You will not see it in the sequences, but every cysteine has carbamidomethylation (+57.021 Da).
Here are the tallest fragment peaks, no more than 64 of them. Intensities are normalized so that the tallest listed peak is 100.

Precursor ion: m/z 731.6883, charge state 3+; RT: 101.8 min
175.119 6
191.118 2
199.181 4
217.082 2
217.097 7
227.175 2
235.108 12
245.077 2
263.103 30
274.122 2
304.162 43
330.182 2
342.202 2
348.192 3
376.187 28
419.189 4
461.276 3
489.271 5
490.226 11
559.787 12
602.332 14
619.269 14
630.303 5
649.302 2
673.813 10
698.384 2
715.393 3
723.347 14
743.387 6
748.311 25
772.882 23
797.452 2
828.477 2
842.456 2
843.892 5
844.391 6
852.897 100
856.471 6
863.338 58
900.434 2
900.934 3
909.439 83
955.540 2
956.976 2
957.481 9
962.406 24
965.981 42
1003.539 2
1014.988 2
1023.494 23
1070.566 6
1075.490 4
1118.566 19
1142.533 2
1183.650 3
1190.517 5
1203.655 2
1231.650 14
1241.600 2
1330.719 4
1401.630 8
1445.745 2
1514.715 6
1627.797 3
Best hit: FDILCVVRDLVDEEADER
ID confidence: 99%
Next best: nothing close
Modified residues: only the fixed ones
Chemical formula: C93H149N25O34S
Theoretical neutral mass: 2192.0419 Da
Error: +0.5 ppm
Backbone bonds with an ion: 17 of 17
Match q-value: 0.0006
Protein: DNA replication licensing factor MCM2 (MCM2, P29469)
Location: 677-694
Taxon: Saccharomyces cerevisiae
Precursor neutral mass: 2192.043 Da
Residues whose order the peaks leave open: none
Annotated peaks: 175.119 y1; 304.162 y2; 419.189 y3; 490.226 y4; 619.269 y5; 748.311 y6; 863.338 y7; 962.406 y8; 1075.490 y9; 1190.517 y10; 673.813 y11 2+; 723.347 y12 2+; 772.882 y13 2+; 852.897 y14 2+; 909.439 y15 2+; 965.981 y16 2+; 1023.494 y17 2+; 263.103 b2; 376.187 b3; 489.271 b4; 649.302 b5; 1003.539 b8; 1118.566 b9; 559.787 b9 2+; 1231.650 b10; 1330.719 b11; 1445.745 b12; 844.391 y14-NH3 2+; 900.434 y15-H2O 2+; 900.934 y15-NH3 2+; 956.976 y16-H2O 2+; 1014.988 y17-NH3 2+; 235.108 a2; 348.192 a3; 461.276 a4; 1203.655 a10; 199.181 internal IL-CO; 217.082 internal DE-CO; 227.175 internal IL; 245.077 internal DE; 274.122 internal LC; 342.202 internal DIL

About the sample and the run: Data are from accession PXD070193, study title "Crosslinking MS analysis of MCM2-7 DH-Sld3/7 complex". Organism(s): Saccharomyces cerevisiae. Experimental condition: run type: fraction series; material: purified MCM2-7 double hexamer-Sld3/Sld7 protein complex; treatment: BS3 crosslinking; dose: 5 mM BS3; extract: tryptic peptides, size exclusion enriched crosslinked peptides; fraction: SEC fraction 8. The protein sample was treated with trypsin for digestion. Instrument of acquisition: Orbitrap Fusion Lumos.